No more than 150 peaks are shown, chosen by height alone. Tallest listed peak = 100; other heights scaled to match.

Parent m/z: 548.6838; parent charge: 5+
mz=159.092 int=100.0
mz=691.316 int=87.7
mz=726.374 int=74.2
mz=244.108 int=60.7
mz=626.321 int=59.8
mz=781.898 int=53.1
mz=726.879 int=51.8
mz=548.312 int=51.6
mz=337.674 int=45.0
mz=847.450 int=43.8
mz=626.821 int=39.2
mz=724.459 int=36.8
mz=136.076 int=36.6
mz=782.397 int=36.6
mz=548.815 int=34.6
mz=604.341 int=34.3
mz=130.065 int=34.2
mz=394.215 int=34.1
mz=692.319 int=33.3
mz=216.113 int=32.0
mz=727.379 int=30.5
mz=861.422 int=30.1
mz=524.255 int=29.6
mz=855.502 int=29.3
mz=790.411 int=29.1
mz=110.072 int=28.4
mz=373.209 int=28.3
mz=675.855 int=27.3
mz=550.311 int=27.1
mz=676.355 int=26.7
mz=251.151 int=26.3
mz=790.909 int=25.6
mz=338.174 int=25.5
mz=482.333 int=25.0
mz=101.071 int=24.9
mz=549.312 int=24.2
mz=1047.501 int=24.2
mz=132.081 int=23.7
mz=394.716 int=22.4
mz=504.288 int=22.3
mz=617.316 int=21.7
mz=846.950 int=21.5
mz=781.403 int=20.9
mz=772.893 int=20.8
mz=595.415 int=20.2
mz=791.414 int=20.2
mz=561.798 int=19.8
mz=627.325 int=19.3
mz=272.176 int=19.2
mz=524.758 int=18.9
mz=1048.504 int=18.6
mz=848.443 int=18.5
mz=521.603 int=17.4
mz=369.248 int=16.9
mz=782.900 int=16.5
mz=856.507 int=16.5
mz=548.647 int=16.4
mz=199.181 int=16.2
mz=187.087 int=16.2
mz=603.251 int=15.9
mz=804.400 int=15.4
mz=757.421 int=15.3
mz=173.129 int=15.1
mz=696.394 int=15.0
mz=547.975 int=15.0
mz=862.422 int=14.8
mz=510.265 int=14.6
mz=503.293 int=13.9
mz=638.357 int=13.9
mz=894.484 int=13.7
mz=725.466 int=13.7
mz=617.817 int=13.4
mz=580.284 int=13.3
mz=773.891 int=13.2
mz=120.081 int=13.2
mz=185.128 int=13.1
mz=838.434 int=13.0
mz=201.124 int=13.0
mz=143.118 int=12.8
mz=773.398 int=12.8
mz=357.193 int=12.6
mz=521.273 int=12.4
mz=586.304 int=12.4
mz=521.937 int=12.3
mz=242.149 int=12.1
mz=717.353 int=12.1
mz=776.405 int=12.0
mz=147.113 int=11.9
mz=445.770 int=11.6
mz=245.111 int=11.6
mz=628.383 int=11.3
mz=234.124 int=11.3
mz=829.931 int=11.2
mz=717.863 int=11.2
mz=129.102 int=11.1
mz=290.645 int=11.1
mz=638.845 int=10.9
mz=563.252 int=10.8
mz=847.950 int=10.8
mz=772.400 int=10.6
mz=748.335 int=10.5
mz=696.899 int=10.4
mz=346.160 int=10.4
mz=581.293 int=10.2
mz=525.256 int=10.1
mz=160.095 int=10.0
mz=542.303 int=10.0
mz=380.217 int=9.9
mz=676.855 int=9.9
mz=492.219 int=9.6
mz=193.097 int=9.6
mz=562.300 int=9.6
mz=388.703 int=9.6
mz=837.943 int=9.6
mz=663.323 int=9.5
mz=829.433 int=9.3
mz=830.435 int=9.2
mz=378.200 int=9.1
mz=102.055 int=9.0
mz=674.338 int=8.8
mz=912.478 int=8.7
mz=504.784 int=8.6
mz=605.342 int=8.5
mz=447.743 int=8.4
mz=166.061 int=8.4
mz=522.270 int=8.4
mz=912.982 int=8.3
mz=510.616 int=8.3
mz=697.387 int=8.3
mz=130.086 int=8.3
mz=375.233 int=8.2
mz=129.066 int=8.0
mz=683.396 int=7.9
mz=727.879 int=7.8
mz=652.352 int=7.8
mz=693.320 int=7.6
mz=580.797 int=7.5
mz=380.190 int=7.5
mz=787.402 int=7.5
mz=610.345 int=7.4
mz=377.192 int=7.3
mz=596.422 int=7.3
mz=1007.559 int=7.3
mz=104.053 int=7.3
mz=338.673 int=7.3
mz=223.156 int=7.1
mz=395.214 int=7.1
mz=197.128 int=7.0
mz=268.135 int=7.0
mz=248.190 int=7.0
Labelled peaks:
ion	m/z
y1	147.11
y3	373.21
y5	628.38
y6	757.42
y7	894.48
y7 2+	447.74
y8	1007.56
y8 2+	504.29
y9 2+	561.80
y10 2+	626.32
y11 2+	675.86
y12 2+	726.37
y13 2+	790.41
y14 2+	846.95
b3	377.19
b4	492.22
b5	563.25
b6	691.32
b6 2+	346.16
b7	804.40
b8	861.42
b9	1047.50
b9 2+	524.26
b10 2+	580.80
y1-H2O	129.10
y1-NH3	130.09
y10-H2O 2+	617.32
y13-H2O 2+	781.40
y13-NH3 2+	781.90
y14-H2O 2+	837.94
y14-NH3 2+	838.43
a2	193.10
a6	663.32
a7	776.41
TV-CO internal	173.13
VP internal	197.13
TV internal	201.12
GW-CO internal	216.11
LH-CO internal	223.16
QI internal	242.15
GW internal	244.11
LH internal	251.15
IGW internal	357.19
LHE internal	380.19
immonium Q	101.07
immonium E	102.06
immonium H	110.07
immonium Y	136.08
immonium W	159.09
immonium W isotope	160.10
GW internal isotope	245.11
b9 2+ isotope	524.76
b9 2+ 2nd isotope	525.26
y9 2+ isotope	562.30
b10 2+ isotope	581.29
y10-H2O 2+ isotope	617.82
y10 2+ isotope	626.82
y10 2+ 2nd isotope	627.33
y11 2+ isotope	676.36
y11 2+ 2nd isotope	676.86
b6 isotope	692.32
b6 2nd isotope	693.32
y12 2+ isotope	726.88
y12 2+ 2nd isotope	727.38
y12 2+ 3rd isotope	727.88
y13-NH3 2+ isotope	782.40
y13-NH3 2+ 2nd isotope	782.90
y13 2+ isotope	790.91
y13 2+ 2nd isotope	791.41
b8 isotope	862.42
b9 isotope	1048.50
Candidates:
#1 GYRDAQIGWIQTVEDLHERVPEK | 99%
Error: +1.8 ppm; Intensity explained: 56%; Backbone bonds with an ion: 18 of 22; Protein match: Rab3 GTPase-activating protein non-catalytic subunit (RAB3GAP2, Q9H2M9); Species: Homo sapiens; Precursor neutral mass: 2738.383 Da

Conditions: The sample was sourced from Homo sapiens. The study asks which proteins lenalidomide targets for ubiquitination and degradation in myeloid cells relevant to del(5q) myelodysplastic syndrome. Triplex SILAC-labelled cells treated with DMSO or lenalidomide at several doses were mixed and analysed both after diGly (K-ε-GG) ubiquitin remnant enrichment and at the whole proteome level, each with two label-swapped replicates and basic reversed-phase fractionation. Enzyme: trypsin. Which fragmentation method? HCD.